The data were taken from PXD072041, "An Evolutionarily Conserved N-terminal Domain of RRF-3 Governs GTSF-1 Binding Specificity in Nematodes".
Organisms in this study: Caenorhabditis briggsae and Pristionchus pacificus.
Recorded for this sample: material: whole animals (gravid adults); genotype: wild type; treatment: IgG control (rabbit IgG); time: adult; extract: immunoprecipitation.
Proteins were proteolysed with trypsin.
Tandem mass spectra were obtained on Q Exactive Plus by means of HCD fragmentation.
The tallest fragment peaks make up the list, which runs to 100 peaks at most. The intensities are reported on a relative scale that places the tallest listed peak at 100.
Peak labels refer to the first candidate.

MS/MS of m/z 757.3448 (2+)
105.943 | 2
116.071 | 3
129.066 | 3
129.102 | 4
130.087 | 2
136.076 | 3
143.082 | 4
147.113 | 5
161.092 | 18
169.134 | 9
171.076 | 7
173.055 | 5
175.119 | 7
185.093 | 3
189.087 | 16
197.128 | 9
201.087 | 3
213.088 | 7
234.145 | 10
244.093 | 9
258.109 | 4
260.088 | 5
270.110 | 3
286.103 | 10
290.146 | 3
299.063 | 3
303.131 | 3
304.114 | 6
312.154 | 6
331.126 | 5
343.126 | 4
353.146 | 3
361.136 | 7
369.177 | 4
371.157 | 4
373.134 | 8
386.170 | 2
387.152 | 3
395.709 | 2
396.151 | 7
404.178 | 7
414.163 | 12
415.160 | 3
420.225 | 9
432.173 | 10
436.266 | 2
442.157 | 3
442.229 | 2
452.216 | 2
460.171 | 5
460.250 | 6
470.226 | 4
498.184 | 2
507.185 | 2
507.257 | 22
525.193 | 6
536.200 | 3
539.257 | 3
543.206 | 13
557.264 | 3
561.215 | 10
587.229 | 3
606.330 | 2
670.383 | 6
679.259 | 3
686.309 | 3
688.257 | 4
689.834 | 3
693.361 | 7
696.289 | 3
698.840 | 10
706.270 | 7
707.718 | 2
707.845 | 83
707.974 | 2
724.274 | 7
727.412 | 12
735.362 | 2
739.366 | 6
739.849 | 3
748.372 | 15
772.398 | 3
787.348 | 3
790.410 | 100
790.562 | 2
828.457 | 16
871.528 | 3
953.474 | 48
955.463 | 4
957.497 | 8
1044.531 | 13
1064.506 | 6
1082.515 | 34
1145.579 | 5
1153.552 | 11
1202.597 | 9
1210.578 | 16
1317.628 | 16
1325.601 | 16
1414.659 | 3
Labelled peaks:
147.113 y1
234.145 y2
420.225 y3
507.257 y4
606.330 y5
693.361 y6
790.410 y7
395.709 y7(2+)
953.474 y8
1082.515 y9
1153.552 y10
1210.578 y11
1325.601 y12
189.087 b2
304.114 b3
361.136 b4
432.173 b5
561.215 b6
724.274 b7
129.102 y1-H2O
130.087 y1-NH3
772.398 y7-H2O
1064.506 y9-H2O
171.076 b2-H2O
286.103 b3-H2O
343.126 b4-H2O
414.163 b5-H2O
543.206 b6-H2O
706.270 b7-H2O
161.092 a2
404.178 a5
129.066 int. GA
173.055 int. DG
185.093 int. PS
201.087 int. AE
244.093 int. DGA
258.109 int. GAE
260.088 int. SDG
331.126 int. SDGA
373.134 int. DGAE
136.076 immonium Y
Leading candidate: TSDGAEYPSVSWSK
Confidence in the match: 0.99
Other possibilities: none
Mods: none
Monoisotopic mass: 1512.6733 Da
Error: +1.2 ppm
From protein: Basement membrane-specific heparan sulfate proteoglycan core protein (WBGene00099475, A0A8R1YA67)
Residues: 825-838
Species: Pristionchus pacificus
Further peaks fit a co-eluting peptide: VPDGTSETGPLGLDR, charge 2, m/z 757.38; its peaks: y1 175.119, b2 197.128, y2 290.146, b3 312.154, b4 369.177, y4 460.250, b5 470.226, y7 727.412, b8 787.348, y8 828.457, y9 957.497, y10 1044.531, y11 1145.579, y12 1202.597, y13 1317.628